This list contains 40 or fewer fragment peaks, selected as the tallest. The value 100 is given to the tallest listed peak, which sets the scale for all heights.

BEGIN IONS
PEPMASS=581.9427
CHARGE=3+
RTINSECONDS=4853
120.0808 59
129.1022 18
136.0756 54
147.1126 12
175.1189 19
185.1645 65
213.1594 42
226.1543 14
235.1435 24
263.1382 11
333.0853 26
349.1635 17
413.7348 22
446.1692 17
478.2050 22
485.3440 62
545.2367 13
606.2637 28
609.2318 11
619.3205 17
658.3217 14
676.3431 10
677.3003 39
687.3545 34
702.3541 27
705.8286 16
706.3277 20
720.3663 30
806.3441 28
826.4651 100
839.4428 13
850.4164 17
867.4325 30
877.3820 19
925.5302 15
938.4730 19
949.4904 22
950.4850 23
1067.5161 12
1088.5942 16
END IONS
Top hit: DRYALTFAEAQEACR
ID confidence: 0.99
Mods: none | Calculated mass: 1742.8046 Da | Backbone bonds with an ion: 9 of 14 | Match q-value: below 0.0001 | Observed mass: 1742.806 Da | Order not fixed by the main ion series: D1-L5, A13-C14
Assigned peaks:
  175.12 y1
  349.16 y3
  478.21 y4
  606.26 y5
  677.30 y6
  806.34 y7
  877.38 y8
  619.32 b5
  720.37 b6
  867.43 b7
  938.47 b8
  1067.52 b9
  702.35 b6-H2O
  850.42 b7-NH3
  839.44 a7
  120.08 F immonium
  136.08 Y immonium
Apparently also in the isolation window: VLCGGDIYVPEDPKLK (3+, m/z 582.64): y1 147.11, b2 213.16, y4 485.34, b6 545.24, b7 658.32, y7 826.47, y8 925.53, y9 1088.59

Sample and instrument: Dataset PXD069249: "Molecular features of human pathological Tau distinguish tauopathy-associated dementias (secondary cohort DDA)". The sample was prepared from Homo sapiens. Sample details: material: brain tissue, Brodmann area 39; extract: sarkosyl-insoluble fraction; clinical group: progressive supranuclear palsy. Peptides were generated by digestion with trypsin. Recorded with HCD fragmentation (instrument: Q Exactive HF).